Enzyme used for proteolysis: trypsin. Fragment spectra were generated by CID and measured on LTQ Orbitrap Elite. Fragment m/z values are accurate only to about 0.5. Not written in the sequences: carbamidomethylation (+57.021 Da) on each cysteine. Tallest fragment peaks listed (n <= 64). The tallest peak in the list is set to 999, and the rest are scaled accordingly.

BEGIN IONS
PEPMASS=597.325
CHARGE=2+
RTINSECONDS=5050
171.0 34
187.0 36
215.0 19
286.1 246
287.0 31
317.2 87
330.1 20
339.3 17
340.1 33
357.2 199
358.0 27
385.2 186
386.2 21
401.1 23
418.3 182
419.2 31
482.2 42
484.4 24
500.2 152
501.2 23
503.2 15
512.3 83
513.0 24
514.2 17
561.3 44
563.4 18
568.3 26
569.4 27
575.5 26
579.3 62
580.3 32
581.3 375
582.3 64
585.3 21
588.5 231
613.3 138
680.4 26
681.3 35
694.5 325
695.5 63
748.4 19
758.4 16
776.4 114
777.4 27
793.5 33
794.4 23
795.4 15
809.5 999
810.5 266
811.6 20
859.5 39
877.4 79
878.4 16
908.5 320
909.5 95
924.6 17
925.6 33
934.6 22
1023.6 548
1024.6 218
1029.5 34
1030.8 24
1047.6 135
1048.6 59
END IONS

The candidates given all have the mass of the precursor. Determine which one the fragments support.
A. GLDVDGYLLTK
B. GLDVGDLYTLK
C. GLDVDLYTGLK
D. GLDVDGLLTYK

Answer: C
Tally of matched b and y ions: 10 for A, 9 for B, 17 for C and 10 for D.

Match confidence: near certain
Peaks accounted for:
171.0	b(2)
286.1	b(3)
317.2	y(3)
357.2	a(4)
385.2	b(4)
386.2	b(4) M+1
418.3	y(4)
419.2	y(4) M+1
482.2	b(5)-H2O
500.2	b(5)
501.2	b(5) M+1
512.3	y(9)++
581.3	y(5)
582.3	y(5) M+1
588.5	prec-H2O++
613.3	b(6)
694.5	y(6)
695.5	y(6) M+1
758.4	b(7)-H2O
776.4	b(7)
777.4	b(7) M+1
809.5	y(7)
810.5	y(7) M+1
859.5	b(8)-H2O
877.4	b(8)
878.4	b(8) M+1
908.5	y(8)
909.5	y(8) M+1
934.6	b(9)
1023.6	y(9)
1024.6	y(9) M+1
1029.5	b(10)-H2O
1047.6	b(10)
1048.6	b(10) M+1